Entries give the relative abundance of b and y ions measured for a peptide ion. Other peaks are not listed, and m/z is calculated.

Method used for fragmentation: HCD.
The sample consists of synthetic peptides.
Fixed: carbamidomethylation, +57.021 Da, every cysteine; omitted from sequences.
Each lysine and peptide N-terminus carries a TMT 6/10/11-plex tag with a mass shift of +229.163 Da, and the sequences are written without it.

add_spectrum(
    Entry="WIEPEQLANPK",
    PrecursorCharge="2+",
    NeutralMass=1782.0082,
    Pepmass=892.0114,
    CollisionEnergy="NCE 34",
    peak_list=[(376.2757, 120, "y1"), (416.2495, 490, "b1"), (473.3285, 999, "y2"), (529.3336, 330, "b2"), (563.3269, 30, "y8(2+)"), (587.3714, 210, "y3"), (658.3762, 699, "b3"), (755.4290, 10, "b4"), (771.4926, 60, "y5"), (884.4716, 120, "b5"), (899.5512, 50, "y6"), (1012.5301, 110, "b6"), (1028.5938, 10, "y7"), (1125.6465, 350, "y8"), (1196.6512, 90, "b8"), (1254.6891, 80, "y9"), (1310.6942, 130, "b9"), (1367.7732, 50, "y10")]
)

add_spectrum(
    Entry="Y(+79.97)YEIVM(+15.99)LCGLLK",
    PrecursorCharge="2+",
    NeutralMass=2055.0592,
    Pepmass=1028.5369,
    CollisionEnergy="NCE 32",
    peak_list=[(376.2757, 999, "y1"), (473.1999, 320, "b1"), (489.3598, 380, "y2"), (602.4438, 70, "y3"), (636.2632, 150, "b2"), (659.4653, 260, "y4"), (765.3058, 410, "b3"), (819.4960, 210, "y5"), (878.3898, 320, "b4"), (932.5800, 200, "y6"), (977.4583, 569, "b5"), (1079.6155, 130, "y7"), (1124.4937, 150, "b6"), (1178.6838, 140, "y8"), (1680.7980, 100, "b11")]
)

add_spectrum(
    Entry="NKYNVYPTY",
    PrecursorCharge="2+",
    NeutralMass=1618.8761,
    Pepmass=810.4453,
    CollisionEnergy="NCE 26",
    peak_list=[(283.1288, 40, "y2"), (380.1816, 260, "y3"), (489.7923, 90, "b4(2+)"), (539.3265, 310, "b5(2+)"), (543.2449, 90, "y4"), (620.8582, 999, "b6(2+)"), (669.3845, 40, "b7(2+)"), (701.4710, 10, "b2"), (719.9084, 200, "b8(2+)"), (864.5344, 20, "b3"), (978.5773, 60, "b4"), (1077.6458, 170, "b5"), (1240.7090, 380, "b6")]
)

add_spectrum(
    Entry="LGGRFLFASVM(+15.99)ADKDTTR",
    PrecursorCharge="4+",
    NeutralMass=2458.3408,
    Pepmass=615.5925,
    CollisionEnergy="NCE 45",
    peak_list=[(175.1190, 819, "y1"), (276.1666, 230, "y2"), (307.2028, 460, "b4(2+)"), (343.2543, 240, "b1"), (377.2143, 999, "y3"), (380.7370, 90, "b5(2+)"), (400.2757, 120, "b2"), (425.2532, 380, "y5(2+)"), (437.2790, 110, "b6(2+)"), (457.2972, 140, "b3"), (482.7667, 40, "y6(2+)"), (492.2412, 90, "y4"), (510.8132, 170, "b7(2+)"), (518.2852, 90, "y7(2+)"), (546.3318, 200, "b8(2+)"), (589.8478, 360, "b9(2+)"), (613.3983, 20, "b4"), (639.3820, 80, "b10(2+)"), (748.4183, 20, "b12(2+)"), (762.4170, 60, "b17(3+)"), (849.4991, 40, "y5"), (873.5508, 20, "b6"), (1020.6192, 50, "b7"), (1042.0742, 30, "b15(2+)"), (1091.6564, 40, "b8"), (1178.6884, 30, "b9")]
)

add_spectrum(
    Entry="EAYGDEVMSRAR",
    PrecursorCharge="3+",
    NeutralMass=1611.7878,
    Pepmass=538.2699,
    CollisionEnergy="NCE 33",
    peak_list=[(175.1190, 120, "y1"), (245.1482, 20, "y4(2+)"), (246.1561, 40, "y2"), (310.6685, 50, "y5(2+)"), (359.2128, 70, "b1"), (360.2027, 380, "y6(2+)"), (402.2572, 20, "y3"), (424.7240, 999, "y7(2+)"), (430.2499, 100, "b2"), (482.2375, 30, "y8(2+)"), (489.2892, 40, "y4"), (510.7482, 20, "y9(2+)"), (592.2798, 30, "y10(2+)"), (593.3132, 80, "b3"), (620.3297, 70, "y5"), (627.7984, 100, "y11(2+)"), (650.3347, 60, "b4"), (684.3268, 70, "b10(2+)"), (719.8453, 80, "b11(2+)"), (765.3616, 400, "b5"), (894.4042, 210, "b6"), (993.4727, 40, "b7")]
)